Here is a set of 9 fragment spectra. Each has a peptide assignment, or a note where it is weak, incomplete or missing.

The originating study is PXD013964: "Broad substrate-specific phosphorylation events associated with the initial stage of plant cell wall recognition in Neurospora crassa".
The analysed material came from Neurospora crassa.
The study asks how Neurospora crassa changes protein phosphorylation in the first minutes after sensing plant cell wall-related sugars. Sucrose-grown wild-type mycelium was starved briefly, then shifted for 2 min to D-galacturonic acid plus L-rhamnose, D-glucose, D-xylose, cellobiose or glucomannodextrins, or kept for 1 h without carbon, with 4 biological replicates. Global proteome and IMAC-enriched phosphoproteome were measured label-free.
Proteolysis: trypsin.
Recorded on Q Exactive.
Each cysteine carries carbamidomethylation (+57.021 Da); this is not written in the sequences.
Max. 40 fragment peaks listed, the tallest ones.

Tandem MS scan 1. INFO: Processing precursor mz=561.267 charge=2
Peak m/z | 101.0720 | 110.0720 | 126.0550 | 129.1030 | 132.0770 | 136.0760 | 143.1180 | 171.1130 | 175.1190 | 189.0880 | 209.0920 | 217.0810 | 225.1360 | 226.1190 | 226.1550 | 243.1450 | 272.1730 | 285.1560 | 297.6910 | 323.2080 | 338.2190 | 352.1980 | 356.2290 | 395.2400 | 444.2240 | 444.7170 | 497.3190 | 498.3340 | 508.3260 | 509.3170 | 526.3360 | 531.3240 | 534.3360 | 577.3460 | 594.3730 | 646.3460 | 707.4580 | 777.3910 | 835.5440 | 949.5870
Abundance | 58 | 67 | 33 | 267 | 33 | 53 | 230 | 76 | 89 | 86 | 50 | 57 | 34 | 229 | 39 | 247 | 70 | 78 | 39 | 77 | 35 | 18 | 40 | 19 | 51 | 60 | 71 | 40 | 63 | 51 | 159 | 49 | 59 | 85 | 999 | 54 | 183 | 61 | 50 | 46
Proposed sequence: SEQMDEVKR
Reliability: very likely, 90%
Close rivals: none
Chemical formula: C44H76N14O18S
Calculated mass: 1120.5183 Da
Identified fragments: 175.1190 y(1), 189.0880 a(2), 777.3910 y(6), 444.7170 y(7)-NH3^2, 101.0720 imm Q, 217.0810 b(2), 646.3460 y(5), 444.2240 y(7)-H2O^2, 531.3240 y(4)

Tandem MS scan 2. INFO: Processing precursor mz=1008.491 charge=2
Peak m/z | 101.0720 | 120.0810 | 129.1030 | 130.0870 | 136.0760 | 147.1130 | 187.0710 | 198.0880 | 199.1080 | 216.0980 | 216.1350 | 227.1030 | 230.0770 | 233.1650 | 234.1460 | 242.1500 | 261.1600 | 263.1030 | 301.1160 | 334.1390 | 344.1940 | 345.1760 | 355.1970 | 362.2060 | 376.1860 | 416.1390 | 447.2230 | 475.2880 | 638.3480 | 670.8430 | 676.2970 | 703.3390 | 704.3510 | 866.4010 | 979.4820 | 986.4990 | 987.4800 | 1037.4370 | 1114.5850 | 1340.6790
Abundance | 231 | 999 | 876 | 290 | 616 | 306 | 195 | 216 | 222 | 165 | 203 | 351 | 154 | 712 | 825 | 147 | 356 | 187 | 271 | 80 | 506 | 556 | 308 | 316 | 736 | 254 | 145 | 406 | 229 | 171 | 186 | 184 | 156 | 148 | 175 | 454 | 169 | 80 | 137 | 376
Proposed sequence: LFDANDPEKGGSFYLQSK
Reliability: near certain, 99%
Close rivals: none
Chemical formula: C91H134N22O30
Calculated mass: 2014.9636 Da
Identified fragments: 120.0810 imm F, 129.1030 y(1)-H2O, 234.1460 y(2), 376.1860 b(3), 233.1650 a(2), 136.0760 imm Y, 345.1760 y(3)-NH3, 344.1940 y(3)-H2O, 986.4990 y(9), 475.2880 y(4), 1340.6790 y(12), 261.1600 b(2), 227.1030 PE internal, 362.2060 y(3), 355.1970 PEK internal, 147.1130 y(1), 130.0870 y(1)-NH3, 301.1160 DAN internal, 416.1390 DAND internal, 101.0720 imm Q, 638.3480 y(5), 199.1080 PE-CO internal, 198.0880 QS-H2O internal, 216.1350 y(2)-H2O, 187.0710 DA internal, 263.1030 FD internal, 676.2970 b(6), 670.8430 y(12)^2, 216.0980 QS internal, 230.0770 ND internal, 242.1500 LQ internal, 447.2230 b(4), 1114.5850 y(10), 334.1390 FDA internal

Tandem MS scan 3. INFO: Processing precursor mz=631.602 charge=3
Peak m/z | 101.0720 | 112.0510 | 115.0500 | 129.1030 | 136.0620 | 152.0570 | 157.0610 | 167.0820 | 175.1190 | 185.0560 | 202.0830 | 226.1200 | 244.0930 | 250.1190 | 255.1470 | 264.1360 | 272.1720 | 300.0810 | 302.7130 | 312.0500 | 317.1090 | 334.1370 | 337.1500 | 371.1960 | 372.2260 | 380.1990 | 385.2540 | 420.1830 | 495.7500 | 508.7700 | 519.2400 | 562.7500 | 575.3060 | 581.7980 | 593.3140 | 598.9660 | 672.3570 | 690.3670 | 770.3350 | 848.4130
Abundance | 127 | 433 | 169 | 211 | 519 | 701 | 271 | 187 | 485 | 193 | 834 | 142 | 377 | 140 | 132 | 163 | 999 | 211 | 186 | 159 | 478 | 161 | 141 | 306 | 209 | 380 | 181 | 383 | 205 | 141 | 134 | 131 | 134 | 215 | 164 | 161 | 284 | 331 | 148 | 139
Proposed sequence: SNDQLLSPTS(+79.97)PPHS(+79.97)PR
Reliability: toss-up, 45%
Close rivals: SNDQLLS(+79.97)PTS(+79.97)PPHSPR, long shot, 20%; SNDQLLS(+79.97)PTSPPHS(+79.97)PR, long shot, 20%; SNDQLLSPT(+79.97)S(+79.97)PPHSPR, long shot, 5%
Identified fragments under the best match: 272.1720 y(2), 202.0830 b(2), 175.1190 y(1), 317.1090 b(3), 420.1830 y(7)-H3PO4^2, 244.0930 DQ internal, 672.3570 y(6)-H3PO4, 300.0810 b(3)-NH3, 185.0560 b(2)-NH3, 770.3350 y(6), 575.3060 y(5)-H3PO4, 255.1470 y(2)-NH3, 562.7500 y(10)-H3PO4^2, 101.0720 imm Q

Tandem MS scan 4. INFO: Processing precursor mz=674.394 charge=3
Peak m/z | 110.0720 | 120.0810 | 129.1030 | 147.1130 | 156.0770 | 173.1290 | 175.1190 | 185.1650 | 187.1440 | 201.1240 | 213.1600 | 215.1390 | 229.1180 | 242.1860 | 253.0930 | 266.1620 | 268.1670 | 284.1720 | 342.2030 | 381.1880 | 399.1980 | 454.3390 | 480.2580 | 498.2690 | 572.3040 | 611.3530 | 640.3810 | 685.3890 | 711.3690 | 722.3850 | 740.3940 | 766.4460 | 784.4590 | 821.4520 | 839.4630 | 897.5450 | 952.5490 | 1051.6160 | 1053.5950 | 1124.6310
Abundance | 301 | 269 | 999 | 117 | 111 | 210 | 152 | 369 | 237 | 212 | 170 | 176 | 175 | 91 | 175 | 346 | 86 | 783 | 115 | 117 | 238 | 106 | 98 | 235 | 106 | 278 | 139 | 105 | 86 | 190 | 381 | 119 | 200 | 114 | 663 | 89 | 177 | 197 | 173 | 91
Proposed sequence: VLKLEGGSLATIVEIVDHK
Reliability: near certain, 99%
Close rivals: none
Chemical formula: C91H157N23O28
Calculated mass: 2020.1568 Da
Identified fragments: 129.1030 y(1)-H2O, 284.1720 y(2), 839.4630 y(7), 740.3940 y(6), 185.1650 a(2), 266.1620 y(2)-H2O, 110.0720 imm H, 611.3530 y(5), 399.1980 y(3), 187.1440 TI-CO internal, 498.2690 y(4), 201.1240 SL internal, 173.1290 SL-CO internal, 784.4590 b(8), 1051.6160 b(11)-H2O, 722.3850 y(6)-H2O, 952.5490 y(8), 215.1390 TI internal, 229.1180 VE internal, 253.0930 DH internal, 1053.5950 y(9), 213.1600 b(2), 766.4460 b(8)-H2O, 147.1130 y(1), 381.1880 y(3)-H2O, 342.2030 IVE internal, 821.4520 y(7)-H2O, 454.3390 b(4), 480.2580 y(4)-H2O, 242.1860 LK internal, 1124.6310 y(10), 897.5450 b(9)

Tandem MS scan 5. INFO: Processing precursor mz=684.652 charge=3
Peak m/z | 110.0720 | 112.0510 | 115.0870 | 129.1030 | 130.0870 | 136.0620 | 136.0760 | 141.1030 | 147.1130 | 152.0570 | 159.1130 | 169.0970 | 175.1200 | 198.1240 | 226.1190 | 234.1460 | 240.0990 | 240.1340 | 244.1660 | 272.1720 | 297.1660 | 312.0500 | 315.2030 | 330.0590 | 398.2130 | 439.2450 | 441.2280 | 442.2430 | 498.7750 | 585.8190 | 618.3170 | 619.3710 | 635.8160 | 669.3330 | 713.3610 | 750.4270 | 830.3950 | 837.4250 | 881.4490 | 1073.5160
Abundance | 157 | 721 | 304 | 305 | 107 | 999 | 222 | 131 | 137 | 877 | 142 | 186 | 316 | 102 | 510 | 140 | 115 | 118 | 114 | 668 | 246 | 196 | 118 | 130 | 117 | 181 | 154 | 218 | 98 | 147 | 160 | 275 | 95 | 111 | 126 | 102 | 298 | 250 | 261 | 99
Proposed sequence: ART(+79.97)QPLTPQPAAAEPT(+79.97)SR
Reliability: long shot, 35%
Close rivals: ART(+79.97)QPLTPQPAAAEPTS(+79.97)R, long shot, 35%; ARTQPLT(+79.97)PQPAAAEPT(+79.97)SR, long shot, 10%; ARTQPLT(+79.97)PQPAAAEPTS(+79.97)R, long shot, 10%
Identified fragments under the best match: 175.1200 y(1), 830.3950 b(7)-H2O, 881.4490 y(9)-H3PO4, 442.2430 y(4)-H3PO4, 439.2450 b(4)-H3PO4, 441.2280 y(9)-H3PO4^2, 713.3610 y(7)-H3PO4, 750.4270 b(7)-H3PO4, 1073.5160 b(9)

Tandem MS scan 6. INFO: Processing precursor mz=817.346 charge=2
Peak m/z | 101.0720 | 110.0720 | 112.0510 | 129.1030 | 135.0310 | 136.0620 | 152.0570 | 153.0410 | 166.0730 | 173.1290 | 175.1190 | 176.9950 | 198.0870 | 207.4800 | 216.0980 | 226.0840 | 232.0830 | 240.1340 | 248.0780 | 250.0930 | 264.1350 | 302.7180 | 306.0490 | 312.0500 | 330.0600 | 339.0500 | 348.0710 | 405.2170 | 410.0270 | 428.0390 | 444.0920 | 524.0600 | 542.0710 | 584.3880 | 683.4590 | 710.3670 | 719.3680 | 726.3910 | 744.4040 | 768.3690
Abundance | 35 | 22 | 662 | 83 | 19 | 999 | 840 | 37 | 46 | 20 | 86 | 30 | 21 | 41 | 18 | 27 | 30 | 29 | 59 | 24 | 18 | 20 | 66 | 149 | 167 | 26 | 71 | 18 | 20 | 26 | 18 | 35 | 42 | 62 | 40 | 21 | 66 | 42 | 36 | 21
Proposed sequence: KEES(+79.97)DS(+79.97)DVPIAKR
Reliability: very likely, 90%
Close rivals: none
Chemical formula: C61H106N18O30P2
Calculated mass: 1632.6797 Da
Identified fragments: 175.1190 y(1), 584.3880 y(5), 683.4590 y(6), 240.1340 b(2)-H2O, 768.3690 prec-H3PO4^2

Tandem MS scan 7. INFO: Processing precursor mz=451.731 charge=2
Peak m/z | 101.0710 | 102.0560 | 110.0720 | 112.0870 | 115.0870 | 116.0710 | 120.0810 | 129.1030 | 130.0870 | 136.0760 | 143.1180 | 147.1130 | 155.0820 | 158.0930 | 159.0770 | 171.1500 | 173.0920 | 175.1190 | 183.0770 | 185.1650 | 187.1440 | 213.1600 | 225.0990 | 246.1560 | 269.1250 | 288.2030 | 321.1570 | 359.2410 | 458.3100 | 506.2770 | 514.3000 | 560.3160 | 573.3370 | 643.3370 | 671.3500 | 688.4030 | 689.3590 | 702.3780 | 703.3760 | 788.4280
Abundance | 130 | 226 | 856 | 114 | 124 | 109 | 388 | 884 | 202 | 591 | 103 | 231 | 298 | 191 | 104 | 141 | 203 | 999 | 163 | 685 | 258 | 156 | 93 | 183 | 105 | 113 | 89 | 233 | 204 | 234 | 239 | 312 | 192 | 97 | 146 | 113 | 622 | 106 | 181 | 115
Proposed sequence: EAEDVIAR
Reliability: near certain, 99%
Close rivals: none
Chemical formula: C37H63N11O15
Calculated mass: 901.4505 Da
Identified fragments: 175.1190 y(1), 359.2410 y(3), 102.0560 a(1), 458.3100 y(4), 173.0920 a(2), 573.3370 y(5), 158.0930 y(1)-NH3, 246.1560 y(2), 183.0770 b(2)-H2O, 112.0870 imm R-NH3, 702.3780 y(6)

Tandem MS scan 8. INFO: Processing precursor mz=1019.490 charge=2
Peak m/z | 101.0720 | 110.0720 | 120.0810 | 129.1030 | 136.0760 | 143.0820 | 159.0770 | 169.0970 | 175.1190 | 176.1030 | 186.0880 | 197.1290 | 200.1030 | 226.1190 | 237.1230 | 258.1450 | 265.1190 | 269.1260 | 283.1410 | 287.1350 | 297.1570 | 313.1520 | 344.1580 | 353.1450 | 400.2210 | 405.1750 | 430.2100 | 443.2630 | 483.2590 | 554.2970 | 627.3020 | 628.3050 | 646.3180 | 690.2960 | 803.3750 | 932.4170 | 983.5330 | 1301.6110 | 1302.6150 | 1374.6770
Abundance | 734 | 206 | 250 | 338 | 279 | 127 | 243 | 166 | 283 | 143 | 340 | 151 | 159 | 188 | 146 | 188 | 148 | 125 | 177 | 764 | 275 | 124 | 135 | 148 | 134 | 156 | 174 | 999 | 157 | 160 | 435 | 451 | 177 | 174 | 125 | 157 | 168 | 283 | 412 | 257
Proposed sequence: TGQLTYPANFMELEPAQK
Reliability: very likely, 90%
Close rivals: none
Chemical formula: C91H140N22O29S
Calculated mass: 2036.9877 Da
Identified fragments: 443.2630 y(4), 287.1350 b(3), 101.0720 imm Q, 129.1030 y(1)-H2O, 136.0760 imm Y, 297.1570 PAQ internal, 1374.6770 y(12), 120.0810 imm F, 159.0770 b(2), 258.1450 y(2)-NH3, 283.1410 PAN internal, 646.3180 b(6)-H2O, 430.2100 PANF internal, 690.2960 PANFME internal, 554.2970 y(5)-H2O, 483.2590 b(5)-H2O, 400.2210 b(4), 269.1260 b(3)-H2O

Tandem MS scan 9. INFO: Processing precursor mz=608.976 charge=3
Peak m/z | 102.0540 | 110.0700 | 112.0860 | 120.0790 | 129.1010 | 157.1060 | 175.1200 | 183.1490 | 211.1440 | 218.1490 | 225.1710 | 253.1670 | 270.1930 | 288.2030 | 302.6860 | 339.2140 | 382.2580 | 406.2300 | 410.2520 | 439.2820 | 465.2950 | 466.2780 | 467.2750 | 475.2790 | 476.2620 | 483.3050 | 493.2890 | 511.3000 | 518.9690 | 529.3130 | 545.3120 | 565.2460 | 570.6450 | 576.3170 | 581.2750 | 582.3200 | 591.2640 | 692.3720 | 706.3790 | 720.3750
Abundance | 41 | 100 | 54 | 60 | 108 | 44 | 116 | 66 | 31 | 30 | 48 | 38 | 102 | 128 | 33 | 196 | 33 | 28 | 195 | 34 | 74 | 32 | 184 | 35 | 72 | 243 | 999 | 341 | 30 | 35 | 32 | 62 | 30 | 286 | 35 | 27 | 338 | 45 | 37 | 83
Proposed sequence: GDSIRRPS(+79.97)AIFQELR
Reliability: toss-up, 50%
Close rivals: GDS(+79.97)IRRPSAIFQELR, toss-up, 40%
Identified fragments under the best match: 576.3170 prec-H3PO4^3, 288.2030 y(2), 175.1200 y(1), 270.1930 y(2)-H2O, 720.3750 b(13)-H3PO4^2, 120.0790 imm F, 112.0860 imm R-NH3, 692.3720 y(5), 102.0540 imm E, 545.3120 y(4)